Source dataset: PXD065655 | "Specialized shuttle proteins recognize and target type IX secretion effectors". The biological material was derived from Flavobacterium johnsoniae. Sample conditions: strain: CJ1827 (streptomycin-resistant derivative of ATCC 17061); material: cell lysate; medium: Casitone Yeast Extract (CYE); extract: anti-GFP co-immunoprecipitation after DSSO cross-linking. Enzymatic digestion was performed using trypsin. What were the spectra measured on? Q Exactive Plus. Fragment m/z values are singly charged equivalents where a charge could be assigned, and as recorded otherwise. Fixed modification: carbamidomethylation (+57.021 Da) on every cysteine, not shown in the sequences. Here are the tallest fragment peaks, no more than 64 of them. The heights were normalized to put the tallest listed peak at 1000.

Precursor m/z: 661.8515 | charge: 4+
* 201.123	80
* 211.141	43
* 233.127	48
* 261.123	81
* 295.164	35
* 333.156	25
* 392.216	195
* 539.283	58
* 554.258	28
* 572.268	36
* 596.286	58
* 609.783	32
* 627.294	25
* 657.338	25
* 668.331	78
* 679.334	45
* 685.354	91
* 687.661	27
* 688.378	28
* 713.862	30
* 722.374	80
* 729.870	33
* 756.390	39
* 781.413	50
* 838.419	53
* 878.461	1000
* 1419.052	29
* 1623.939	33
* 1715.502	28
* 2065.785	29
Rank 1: AN(deam)GQTVLAEGEKINQVLPLEGFSTK
Probability correct: 0.75
Could also be: ANGQ(deam)TVLAEGEKINQVLPLEGFSTK - 0.05; other - 0.20
Positional isomers that this scan does not fully resolve.
Protein: Peptidase M1 membrane alanine aminopeptidase domain-containing protein (SAMN05444388_101130, A0A1M5FVS1)
Position in protein: 108-132
Species: Flavobacterium johnsoniae
Neutral mass: 2643.377 Da
Peak identities for the first candidate:
* 201.123	80 int(TV)
* 211.141	43 unknown
* 233.127	48 unknown
* 261.123	81 unknown
* 295.164	35 unknown
* 333.156	25 unknown
* 392.216	195 unknown
* 539.283	58 y5
* 554.258	28 b6-H2O
* 572.268	36 b6
* 596.286	58 unknown
* 609.783	32 unknown
* 627.294	25 unknown
* 657.338	25 unknown
* 668.331	78 y6
* 679.334	45 unknown
* 685.354	91 b7
* 687.661	27 unknown
* 688.378	28 unknown
* 713.862	30 b14^2
* 722.374	80 unknown
* 729.870	33 unknown
* 756.390	39 b8
* 781.413	50 y7
* 838.419	53 unknown
* 878.461	1000 y8
* 1419.052	29 unknown
* 1623.939	33 unknown
* 1715.502	28 unknown
* 2065.785	29 unknown